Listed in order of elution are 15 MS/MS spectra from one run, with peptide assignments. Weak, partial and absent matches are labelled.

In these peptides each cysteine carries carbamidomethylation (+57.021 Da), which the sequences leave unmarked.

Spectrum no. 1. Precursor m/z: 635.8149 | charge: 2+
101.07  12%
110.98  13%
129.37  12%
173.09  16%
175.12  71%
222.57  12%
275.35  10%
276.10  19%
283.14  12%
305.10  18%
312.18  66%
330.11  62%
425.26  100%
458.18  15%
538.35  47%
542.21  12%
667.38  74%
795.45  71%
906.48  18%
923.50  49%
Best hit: EAM[+15.9949]QQEILHR - 0.99
Intensity explained: 87%
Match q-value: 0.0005
From protein: Clustered mitochondria protein homolog (CLU1, A0A8S8ZTN5)
Protein positions: 775-784
Measured neutral mass: 1269.615 Da
Marked peaks: 425.26 -> y3, 667.38 -> y5, 175.12 -> y1, 795.45 -> y6, 312.18 -> y2, 330.11 -> b3-H2O, 923.50 -> y7, 538.35 -> y4, 276.10 -> int M[+15.9949]Q, 906.48 -> y7-NH3, 173.09 -> a2, 458.18 -> b4-H2O, 101.07 -> imm. Q

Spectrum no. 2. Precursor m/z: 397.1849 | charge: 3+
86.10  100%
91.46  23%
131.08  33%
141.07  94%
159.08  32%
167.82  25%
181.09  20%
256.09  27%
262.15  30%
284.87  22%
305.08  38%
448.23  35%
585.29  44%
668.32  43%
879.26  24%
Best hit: ADSAIM[+15.9949]HWSR - 0.90
Intensity explained: 53%
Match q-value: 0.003
From protein: Clathrin heavy chain (SMACR_05963, A0A8S8ZQY1)
Protein positions: 70-79
Measured neutral mass: 1188.533 Da
Marked peaks: 86.10 -> imm. L/I, 585.29 -> y4, 668.32 -> y5-CH4SO, 448.23 -> y3, 159.08 -> a2, 262.15 -> y2, 256.09 -> b3-H2O

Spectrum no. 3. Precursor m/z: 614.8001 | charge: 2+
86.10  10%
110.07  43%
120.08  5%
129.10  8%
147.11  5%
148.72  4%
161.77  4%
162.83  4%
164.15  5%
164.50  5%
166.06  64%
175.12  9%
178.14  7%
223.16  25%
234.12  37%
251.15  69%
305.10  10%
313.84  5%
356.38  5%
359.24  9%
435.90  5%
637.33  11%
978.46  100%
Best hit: IHPEDYDLAR - 0.90
Intensity explained: 61%
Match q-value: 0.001
From protein: Transcription elongation factor Spt6 (SMACR_06525, A0A8S8ZCZ9)
Protein positions: 986-995
Measured neutral mass: 1227.586 Da
Marked peaks: 978.46 -> y8, 251.15 -> b2, 110.07 -> imm. H, 223.16 -> a2, 637.33 -> y5, 86.10 -> imm. L/I, 175.12 -> y1, 359.24 -> y3

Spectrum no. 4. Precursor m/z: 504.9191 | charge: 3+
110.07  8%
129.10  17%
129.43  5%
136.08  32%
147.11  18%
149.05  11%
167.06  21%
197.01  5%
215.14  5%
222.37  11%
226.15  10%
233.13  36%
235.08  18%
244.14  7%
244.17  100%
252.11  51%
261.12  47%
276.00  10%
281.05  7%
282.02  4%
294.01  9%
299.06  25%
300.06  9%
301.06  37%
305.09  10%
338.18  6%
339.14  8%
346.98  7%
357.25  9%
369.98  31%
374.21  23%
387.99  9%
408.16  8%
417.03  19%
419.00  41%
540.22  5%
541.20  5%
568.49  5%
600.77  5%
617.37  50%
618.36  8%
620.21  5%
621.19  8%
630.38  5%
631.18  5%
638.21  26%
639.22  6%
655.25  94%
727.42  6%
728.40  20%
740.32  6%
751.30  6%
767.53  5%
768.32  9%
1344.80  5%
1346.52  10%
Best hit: NHSSNDLQPYLPK - 0.99
Intensity explained: 61%
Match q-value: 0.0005
From protein: TATA-binding protein interacting (TIP20) domain-containing protein (SMACR_07972, A0A8S8ZMD9)
Protein positions: 615-627
Measured neutral mass: 1511.735 Da
Marked peaks: 244.17 -> y2, 655.25 -> b6, 252.11 -> b2, 617.37 -> y5, 261.12 -> int PY, 233.13 -> int PY-CO, 136.08 -> imm. Y, 638.21 -> b6-NH3, 374.21 -> int PYL, 728.40 -> y6-NH3, 147.11 -> y1, 235.08 -> b2-NH3, 129.10 -> y1-H2O, 226.15 -> y2-H2O, 768.32 -> b7, 357.25 -> y3, 110.07 -> imm. H, 339.14 -> b3, 408.16 -> b4-H2O, 751.30 -> b7-NH3, 540.22 -> b5

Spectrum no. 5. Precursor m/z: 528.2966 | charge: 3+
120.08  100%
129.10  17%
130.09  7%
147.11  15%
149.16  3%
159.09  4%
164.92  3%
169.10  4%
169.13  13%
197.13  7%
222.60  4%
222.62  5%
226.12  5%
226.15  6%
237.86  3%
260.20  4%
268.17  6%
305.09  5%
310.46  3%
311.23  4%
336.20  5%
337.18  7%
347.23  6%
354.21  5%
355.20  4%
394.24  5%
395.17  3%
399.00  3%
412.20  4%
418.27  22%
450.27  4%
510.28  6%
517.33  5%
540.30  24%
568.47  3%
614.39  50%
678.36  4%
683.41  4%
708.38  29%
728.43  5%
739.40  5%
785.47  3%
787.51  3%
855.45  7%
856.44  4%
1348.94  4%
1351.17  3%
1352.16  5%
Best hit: KPQWPAFNPVASLK - 0.99
Intensity explained: 80%
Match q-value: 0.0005
From protein: Phosphoribosylformylglycinamidine synthase (SMACR_03769, A0A8S8ZIR4)
Protein positions: 636-649
Measured neutral mass: 1581.868 Da
Marked peaks: 120.08 -> imm. F, 614.39 -> y6, 708.38 -> b6, 540.30 -> b4, 418.27 -> y4, 129.10 -> y1-H2O, 147.11 -> y1, 169.13 -> int PV-CO, 197.13 -> int PV, 337.18 -> b3-NH3, 855.45 -> b7, 130.09 -> y1-NH3, 226.15 -> b2, 268.17 -> int PVA, 347.23 -> y3, 517.33 -> y5, 336.20 -> b3-H2O, 728.43 -> y7, 354.21 -> b3, 226.12 -> int PQ, 355.20 -> int PVAS, 159.09 -> imm. W, 412.20 -> int PQW, 169.10 -> b3-NH3 2+, 260.20 -> y2

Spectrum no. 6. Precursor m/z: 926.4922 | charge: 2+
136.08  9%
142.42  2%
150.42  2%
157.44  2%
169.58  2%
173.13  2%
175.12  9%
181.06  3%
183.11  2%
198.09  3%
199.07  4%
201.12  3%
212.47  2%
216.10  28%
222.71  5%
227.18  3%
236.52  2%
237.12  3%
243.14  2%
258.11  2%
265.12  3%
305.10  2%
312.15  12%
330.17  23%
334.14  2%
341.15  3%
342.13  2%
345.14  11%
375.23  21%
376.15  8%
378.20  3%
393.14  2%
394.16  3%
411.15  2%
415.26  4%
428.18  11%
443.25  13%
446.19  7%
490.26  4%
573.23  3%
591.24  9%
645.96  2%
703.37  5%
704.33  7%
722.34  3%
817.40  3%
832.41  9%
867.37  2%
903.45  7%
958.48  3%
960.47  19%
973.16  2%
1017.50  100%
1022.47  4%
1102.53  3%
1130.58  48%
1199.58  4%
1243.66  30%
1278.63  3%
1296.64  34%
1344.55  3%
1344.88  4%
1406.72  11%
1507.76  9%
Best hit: LSELIPPGSPEAASLDGAK - 0.90
Intensity explained: 19%
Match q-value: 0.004
From protein: Lon protease homolog, mitochondrial (PIM1, A0A8S9A5D7)
Protein positions: 263-281
Measured neutral mass: 1850.970 Da
Marked peaks: 1296.64 -> y14, 330.17 -> b3, 443.25 -> b4, 312.15 -> b3-H2O, 1199.58 -> y13, 415.26 -> a4, 1102.53 -> y12, 1278.63 -> y14-H2O, 201.12 -> b2, 958.48 -> y10, 173.13 -> a2, 183.11 -> b2-H2O
Another precursor seems to contribute: SQETYLLGGAENVDSLR (2+, m/z 926.46): 175.12 -> y1, 216.10 -> b2, 345.14 -> b3, 375.23 -> y3, 446.19 -> b4, 490.26 -> y4, 703.37 -> y6, 722.34 -> b6, 903.45 -> y8, 960.47 -> y9, 1017.50 -> y10, 1130.58 -> y11, 1243.66 -> y12

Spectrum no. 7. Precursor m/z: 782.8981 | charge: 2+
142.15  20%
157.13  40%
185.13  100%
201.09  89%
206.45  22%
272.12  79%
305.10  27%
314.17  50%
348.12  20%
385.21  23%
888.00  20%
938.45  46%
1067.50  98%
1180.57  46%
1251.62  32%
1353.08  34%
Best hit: IAEAIETGTEDLFR - 0.90
Intensity explained: 81%
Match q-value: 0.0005
From protein: General negative regulator of transcription subunit 1 (SMACR_03402, A0A8S8ZQ14)
Protein positions: 53-66
Measured neutral mass: 1563.782 Da
Marked peaks: 185.13 -> b2, 1067.50 -> y9, 201.09 -> int AE, 272.12 -> int AEA, 314.17 -> b3, 938.45 -> y8, 1180.57 -> y10, 157.13 -> a2, 1251.62 -> y11, 385.21 -> b4

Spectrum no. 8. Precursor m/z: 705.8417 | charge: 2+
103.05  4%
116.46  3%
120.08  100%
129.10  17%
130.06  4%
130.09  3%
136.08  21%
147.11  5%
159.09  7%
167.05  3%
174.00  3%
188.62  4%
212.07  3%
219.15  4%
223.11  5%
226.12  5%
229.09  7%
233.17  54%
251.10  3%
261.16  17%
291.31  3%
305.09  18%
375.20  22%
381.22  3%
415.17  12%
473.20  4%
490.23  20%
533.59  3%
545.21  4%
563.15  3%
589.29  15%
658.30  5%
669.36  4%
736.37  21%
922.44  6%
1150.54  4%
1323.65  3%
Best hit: FLNNWFVDNNK - 0.99
Intensity explained: 76%
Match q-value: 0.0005
From protein: Alpha-aminoadipate reductase (SMACR_01210, A0A8S8ZNX2)
Protein positions: 428-438
Measured neutral mass: 1409.669 Da
Marked peaks: 120.08 -> imm. F, 233.17 -> a2, 375.20 -> b3, 736.37 -> y6, 490.23 -> y4, 261.16 -> b2, 129.10 -> y1-H2O, 589.29 -> y5, 415.17 -> int NNW, 159.09 -> imm. W, 229.09 -> int NN, 922.44 -> y7, 147.11 -> y1, 658.30 -> b5-NH3, 473.20 -> y4-NH3, 1150.54 -> b9, 130.09 -> y1-NH3

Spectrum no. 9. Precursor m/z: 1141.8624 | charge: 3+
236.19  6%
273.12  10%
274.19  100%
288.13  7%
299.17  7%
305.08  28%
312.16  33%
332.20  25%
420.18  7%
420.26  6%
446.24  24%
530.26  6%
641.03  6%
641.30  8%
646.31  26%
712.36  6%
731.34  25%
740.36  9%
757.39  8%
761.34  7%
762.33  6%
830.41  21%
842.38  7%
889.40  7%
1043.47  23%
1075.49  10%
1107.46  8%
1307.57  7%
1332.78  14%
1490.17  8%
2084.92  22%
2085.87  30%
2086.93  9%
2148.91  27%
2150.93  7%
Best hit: FALNPDVFSGQVPQTEEEKAEM[+15.9949]AQDEQDVR - 0.90
Intensity explained: 55%
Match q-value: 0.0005
From protein: Clustered mitochondria protein homolog (CLU1, A0A8S8ZTN5)
Protein positions: 607-636
Measured neutral mass: 3422.565 Da
Marked peaks: 274.19 -> y2, 312.16 -> int PDV, 2148.91 -> y18, 646.31 -> y5, 332.20 -> b3, 446.24 -> b4, 273.12 -> int SGQ, 740.36 -> b7-NH3, 641.30 -> b6-NH3, 757.39 -> b7, 1107.46 -> y9, 889.40 -> y7, 761.34 -> y6, 299.17 -> int ALN, 1307.57 -> y11

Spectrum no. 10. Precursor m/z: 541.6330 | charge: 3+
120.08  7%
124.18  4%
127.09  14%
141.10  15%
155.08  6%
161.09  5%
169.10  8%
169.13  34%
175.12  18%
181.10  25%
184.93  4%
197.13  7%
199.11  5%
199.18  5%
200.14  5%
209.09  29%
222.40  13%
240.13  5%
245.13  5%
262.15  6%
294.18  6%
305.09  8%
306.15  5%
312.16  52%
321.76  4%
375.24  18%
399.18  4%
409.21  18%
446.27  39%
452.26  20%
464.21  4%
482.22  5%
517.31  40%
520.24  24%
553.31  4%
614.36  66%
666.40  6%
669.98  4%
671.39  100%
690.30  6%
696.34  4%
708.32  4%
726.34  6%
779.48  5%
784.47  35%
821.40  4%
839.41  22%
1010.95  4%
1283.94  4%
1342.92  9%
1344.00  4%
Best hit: EPPVDSTLLGPAALSR - 0.99
Intensity explained: 79%
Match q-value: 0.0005
From protein: Glutamate synthase [NADH] (SMACR_02431, A0A8S8ZNE8)
Protein positions: 163-178
Measured neutral mass: 1621.877 Da
Marked peaks: 671.39 -> y7, 614.36 -> y6, 312.16 -> int PVD, 517.31 -> y5, 446.27 -> y4, 784.47 -> y8, 169.13 -> int PV-CO, 209.09 -> b2-H2O, 520.24 -> b5-H2O, 839.41 -> b8, 175.12 -> y1, 409.21 -> int PPVD, 375.24 -> y3, 141.10 -> int PA-CO, 127.09 -> int GP-CO, 169.10 -> int PA, 197.13 -> int PV, 155.08 -> int GP, 726.34 -> b7, 262.15 -> y2, 294.18 -> int PPV, 199.11 -> a2, 240.13 -> int PAA, 306.15 -> b3-H2O, 245.13 -> y2-NH3, 708.32 -> b7-H2O, 821.40 -> b8-H2O

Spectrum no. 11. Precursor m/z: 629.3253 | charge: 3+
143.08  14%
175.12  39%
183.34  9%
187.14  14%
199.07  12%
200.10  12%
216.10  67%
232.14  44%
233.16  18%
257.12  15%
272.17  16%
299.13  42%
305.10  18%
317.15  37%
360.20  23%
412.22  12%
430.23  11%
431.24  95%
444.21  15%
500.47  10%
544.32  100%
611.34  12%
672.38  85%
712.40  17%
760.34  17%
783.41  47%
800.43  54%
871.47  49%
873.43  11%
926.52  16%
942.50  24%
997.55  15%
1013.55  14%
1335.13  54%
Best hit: SQTLQSDLAAAQQLAQGR - 0.90
Intensity explained: 81%
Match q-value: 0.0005
From protein: GRIP domain-containing protein (SMACR_06837, A0A8S8ZL06)
Protein positions: 667-684
Measured neutral mass: 1884.954 Da
Marked peaks: 544.32 -> y5, 431.24 -> y4, 672.38 -> y6, 216.10 -> b2, 800.43 -> y7, 871.47 -> y8, 783.41 -> y7-NH3, 232.14 -> y2, 299.13 -> b3-H2O, 175.12 -> y1, 317.15 -> b3, 942.50 -> y9, 360.20 -> y3, 760.34 -> b7, 257.12 -> int QQ, 444.21 -> int LQSD, 143.08 -> int AA, 1013.55 -> y10, 412.22 -> b4-H2O, 199.07 -> b2-NH3, 200.10 -> int AQ, 430.23 -> b4, 873.43 -> b8

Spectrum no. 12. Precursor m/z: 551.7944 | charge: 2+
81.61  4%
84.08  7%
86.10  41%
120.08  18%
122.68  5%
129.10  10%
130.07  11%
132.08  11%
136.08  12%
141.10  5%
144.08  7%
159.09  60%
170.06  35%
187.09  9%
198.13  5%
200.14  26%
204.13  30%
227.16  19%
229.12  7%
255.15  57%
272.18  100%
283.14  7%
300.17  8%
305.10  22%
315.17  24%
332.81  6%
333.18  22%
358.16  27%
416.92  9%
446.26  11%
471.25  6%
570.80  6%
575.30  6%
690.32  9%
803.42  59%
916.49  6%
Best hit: WILDELEGK - 0.99
Intensity explained: 60%
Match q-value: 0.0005
From protein: RNA helicase (SMACR_04342, A0A8S9A3V3)
Protein positions: 406-414
Measured neutral mass: 1101.574 Da
Marked peaks: 272.18 -> a2, 159.09 -> imm. W, 803.42 -> y7, 86.10 -> imm. L/I, 204.13 -> y2, 358.16 -> int LDE, 315.17 -> y3-H2O, 333.18 -> y3, 446.26 -> y4, 129.10 -> y1-H2O, 690.32 -> y6, 300.17 -> b2, 84.08 -> imm. K-NH3, 916.49 -> y8, 471.25 -> int ILDE, 575.30 -> y5

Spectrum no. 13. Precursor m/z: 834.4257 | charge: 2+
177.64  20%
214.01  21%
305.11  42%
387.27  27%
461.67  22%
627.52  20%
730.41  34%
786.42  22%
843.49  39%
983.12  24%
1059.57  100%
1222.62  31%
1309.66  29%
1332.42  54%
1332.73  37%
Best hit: LGTSSYSELVEDVIR - 0.90
Intensity explained: 50%
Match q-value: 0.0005
From protein: DNA damage-binding protein 1 (SMACR_04731, A0A8S8ZEN6)
Protein positions: 812-826
Measured neutral mass: 1666.837 Da
Marked peaks: 1059.57 -> y9, 843.49 -> y7, 730.41 -> y6, 1222.62 -> y10, 1309.66 -> y11, 387.27 -> y3

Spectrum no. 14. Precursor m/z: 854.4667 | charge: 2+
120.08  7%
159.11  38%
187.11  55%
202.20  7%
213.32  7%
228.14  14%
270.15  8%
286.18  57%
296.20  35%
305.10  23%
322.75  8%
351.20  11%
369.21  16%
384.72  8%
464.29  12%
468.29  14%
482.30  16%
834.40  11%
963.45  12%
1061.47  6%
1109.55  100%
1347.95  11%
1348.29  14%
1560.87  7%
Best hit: SVVITVPPFYTVEEK - 0.60
Measured neutral mass: 1706.919 Da
Marked peaks: 1109.55 -> y9, 286.18 -> b3, 187.11 -> b2, 159.11 -> a2, 482.30 -> b5-H2O, 120.08 -> imm. F

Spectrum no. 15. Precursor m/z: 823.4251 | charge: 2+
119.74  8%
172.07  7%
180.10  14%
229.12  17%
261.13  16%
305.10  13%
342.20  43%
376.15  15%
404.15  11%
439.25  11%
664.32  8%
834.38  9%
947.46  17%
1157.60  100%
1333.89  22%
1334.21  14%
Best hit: LDIM[+15.9949]PLLDEVSDAAK - 0.90
Intensity explained: 65%
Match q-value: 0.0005
From protein: Pentafunctional AROM polypeptide (SMACR_02366, A0A8S8ZL03)
Protein positions: 1341-1355
Measured neutral mass: 1644.836 Da
Marked peaks: 1157.60 -> y11, 342.20 -> b3, 229.12 -> b2, 261.13 -> int IM[+15.9949], 376.15 -> int DIM[+15.9949], 439.25 -> int PLLD, 834.38 -> y8

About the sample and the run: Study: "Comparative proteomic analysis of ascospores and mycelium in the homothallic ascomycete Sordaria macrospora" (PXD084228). The biological source of the sample is Sordaria macrospora. The study compares the proteomes of wild-type Sordaria macrospora sexual spores (ascospores) and vegetative mycelium to understand spore stress resistance. Three biological replicates per stage were analysed by label-free quantitative LC-MS after gel fractionation of each sample. Recorded for this sample: genotype: wild type; medium: SWG medium. Enzyme: trypsin. The spectra come from Q Exactive HF, and fragmentation was by HCD.